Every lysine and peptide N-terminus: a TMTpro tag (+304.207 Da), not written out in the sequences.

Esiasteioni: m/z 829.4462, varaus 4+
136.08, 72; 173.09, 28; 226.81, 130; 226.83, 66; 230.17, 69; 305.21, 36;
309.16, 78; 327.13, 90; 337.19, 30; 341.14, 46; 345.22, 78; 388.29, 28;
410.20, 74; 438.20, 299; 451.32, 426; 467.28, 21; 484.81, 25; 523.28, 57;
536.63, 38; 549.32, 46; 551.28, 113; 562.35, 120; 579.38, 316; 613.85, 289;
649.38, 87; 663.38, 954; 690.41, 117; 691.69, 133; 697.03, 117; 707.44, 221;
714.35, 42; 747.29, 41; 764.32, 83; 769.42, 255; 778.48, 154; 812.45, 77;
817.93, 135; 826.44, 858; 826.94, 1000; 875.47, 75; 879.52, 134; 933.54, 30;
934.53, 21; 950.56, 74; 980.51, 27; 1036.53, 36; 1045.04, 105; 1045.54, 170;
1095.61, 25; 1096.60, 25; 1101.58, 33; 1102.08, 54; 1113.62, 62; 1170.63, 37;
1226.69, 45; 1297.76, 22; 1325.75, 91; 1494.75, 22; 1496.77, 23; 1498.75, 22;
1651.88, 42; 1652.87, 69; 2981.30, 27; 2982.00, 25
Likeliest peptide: SGSKEEVPDNPPNEIYATAQQK [confident, 99%]
PTMs: only the fixed ones
Elemental formula: C126[13C]21H235N31[15N]6O48
Calculated mass: 3313.7612 Da
Error: -1.7 ppm
Share of listed intensity explained: 82%
Precursor neutral mass: 3313.756 Da
Cleavage: one end was not made by the enzyme
Order taken from the database: S1-K4, P8-D9, P11-N13
Peak identities: Imm-Y (136.08), AT internal (173.09), intact tag (305.21), NPP internal (309.16), PDN internal (327.13), PNE internal (341.14), PPNE internal (438.20), y1+ (451.32), b4++ (484.81), b5++ (549.32), PPNEI internal (551.28), y2-NH3+ (562.35), y2+ (579.38), b6++ (613.85), SKE internal (649.38), b7++ (663.38), y3-NH3+ (690.41), y3+ (707.44), b9++ (769.42), y4+ (778.48), b10-NH3++ (817.93), b10++ (826.44), b10++ 13C (826.94), y5+ (879.52), y6+ (950.56), b13++ (980.51), b14-NH3++ (1036.53), b14++ (1045.04), b14++ 13C (1045.54), y7-H2O+ (1095.61), y7-NH3+ (1096.60), b15++ (1101.58), b15++ 13C (1102.08), y7+ (1113.62), b6+ (1226.69), a7+ (1297.76), b7+ (1325.75), b10+ (1651.88)

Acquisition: Protease: trypsin. Acquisition instrument: Orbitrap Fusion Lumos.